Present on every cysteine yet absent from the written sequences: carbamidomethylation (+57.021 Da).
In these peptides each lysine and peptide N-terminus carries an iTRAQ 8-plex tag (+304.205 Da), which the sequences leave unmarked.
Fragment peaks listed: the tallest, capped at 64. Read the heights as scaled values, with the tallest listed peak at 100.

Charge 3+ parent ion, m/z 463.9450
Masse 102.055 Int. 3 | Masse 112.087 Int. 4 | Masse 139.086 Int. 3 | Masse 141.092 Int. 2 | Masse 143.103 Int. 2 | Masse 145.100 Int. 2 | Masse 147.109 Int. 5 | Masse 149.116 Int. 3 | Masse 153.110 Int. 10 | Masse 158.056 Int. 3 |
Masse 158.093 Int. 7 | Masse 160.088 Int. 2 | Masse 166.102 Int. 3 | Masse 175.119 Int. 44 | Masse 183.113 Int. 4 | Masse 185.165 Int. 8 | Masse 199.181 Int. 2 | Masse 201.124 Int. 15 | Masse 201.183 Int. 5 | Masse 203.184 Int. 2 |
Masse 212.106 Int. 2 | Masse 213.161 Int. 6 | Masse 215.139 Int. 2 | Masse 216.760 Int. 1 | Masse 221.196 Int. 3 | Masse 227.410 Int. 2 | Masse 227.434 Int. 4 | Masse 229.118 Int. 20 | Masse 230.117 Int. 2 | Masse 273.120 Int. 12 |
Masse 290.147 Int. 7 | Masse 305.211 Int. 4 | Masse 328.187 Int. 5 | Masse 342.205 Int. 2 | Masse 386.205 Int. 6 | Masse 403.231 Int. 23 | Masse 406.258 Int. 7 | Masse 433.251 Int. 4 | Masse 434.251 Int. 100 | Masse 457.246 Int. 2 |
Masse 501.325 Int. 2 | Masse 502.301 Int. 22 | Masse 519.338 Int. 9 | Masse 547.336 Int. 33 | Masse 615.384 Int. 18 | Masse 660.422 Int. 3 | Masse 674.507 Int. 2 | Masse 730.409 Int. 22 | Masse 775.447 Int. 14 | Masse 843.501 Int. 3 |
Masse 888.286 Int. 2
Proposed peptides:
1) EIIDLVLDR, tentative, 50%
2) ELIDLVLDR, tentative, 50%
The sequence fits with Ile and with Leu.
Observed mass: 1388.813 Da
Assigned peaks under the best match: y1 = 175.119, y2 = 290.147, y3 = 403.231, y4 = 502.301, y5 = 615.384, y6 = 730.409, y7 = 843.501, b1 = 434.251, b2 = 547.336, b3 = 660.422, b4 = 775.447, y1-NH3 = 158.093, y2-NH3 = 273.120, y3-NH3 = 386.205, a1 = 406.258, a2 = 519.338, LV-CO internal = 185.165, ID-CO internal = 201.124, LV internal = 213.161, ID internal = 229.118, DLV internal = 328.187, IID internal = 342.205, E immonium = 102.055, R-NH3 immonium = 112.087, intact tag = 305.211

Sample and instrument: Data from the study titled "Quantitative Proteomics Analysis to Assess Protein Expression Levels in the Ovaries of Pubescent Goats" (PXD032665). The sample was prepared from Capra hircus. Sample conditions: strain: Anhui white goat; material: ovary; itraq mix: prepubertal and pubertal ovaries. Digestion: trypsin. Instrument = Q Exactive HF.